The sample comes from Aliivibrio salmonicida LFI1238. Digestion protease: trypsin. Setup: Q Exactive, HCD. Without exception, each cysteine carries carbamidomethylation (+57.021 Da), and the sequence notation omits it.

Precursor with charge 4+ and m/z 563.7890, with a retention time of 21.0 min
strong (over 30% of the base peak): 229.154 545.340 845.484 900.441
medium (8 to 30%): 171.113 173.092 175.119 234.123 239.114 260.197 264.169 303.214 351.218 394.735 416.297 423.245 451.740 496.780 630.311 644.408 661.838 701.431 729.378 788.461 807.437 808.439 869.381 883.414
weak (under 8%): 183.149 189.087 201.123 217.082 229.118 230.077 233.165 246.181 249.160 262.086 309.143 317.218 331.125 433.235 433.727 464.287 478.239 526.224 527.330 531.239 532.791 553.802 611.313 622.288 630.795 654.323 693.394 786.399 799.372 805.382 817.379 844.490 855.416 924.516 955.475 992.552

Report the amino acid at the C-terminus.
The residue is arginine (R).

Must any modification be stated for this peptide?
None to report.

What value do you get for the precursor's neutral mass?
The calculation (m/z − 1.00728) × 4 returns 2251.127 Da.

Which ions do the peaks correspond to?
175.12 = y1+; 303.21 = y2+; 416.30 = y3+; 545.34 = y4+; 644.41 = y5+; 701.43 = y6+; 351.22 = y6++; 788.46 = y7+; 394.74 = y7++; 845.48 = y8+; 423.25 = y8++; 992.55 = y9+; 496.78 = y9++; 553.80 = y10++; 611.31 = y11++; 661.84 = y12++; 173.09 = b2+; 526.22 = b5+; 654.32 = b6+; 817.38 = b7+; 630.80 = b11++; 527.33 = y4-H2O+; 264.17 = y4-H2O++; 799.37 = b7-H2O+; 622.29 = b11-NH3++; 189.09 = int. TD-CO; 201.12 = int. VE-CO; 217.08 = int. TD; 229.12 = int. VE; 230.08 = int. DN; 239.11 = int. TH; 331.13 = int. TDN

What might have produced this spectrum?
ATTHDKYLTDNFGSGVELKR, very strong

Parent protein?
Arginine/ornithine periplasmic binding protein-dependent transporter (aotJ, B6EH61), residues 140 to 159.

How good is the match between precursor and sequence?
Calculation gives m/z 563.7881, hence an error of +1.6 ppm.

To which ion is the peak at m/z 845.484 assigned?
m/z 845.484: y8+, the last 8 residues (GSGVELKR), charge 1+.

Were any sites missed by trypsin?
Cleavage was missed after K6 and K19, for a total of 2.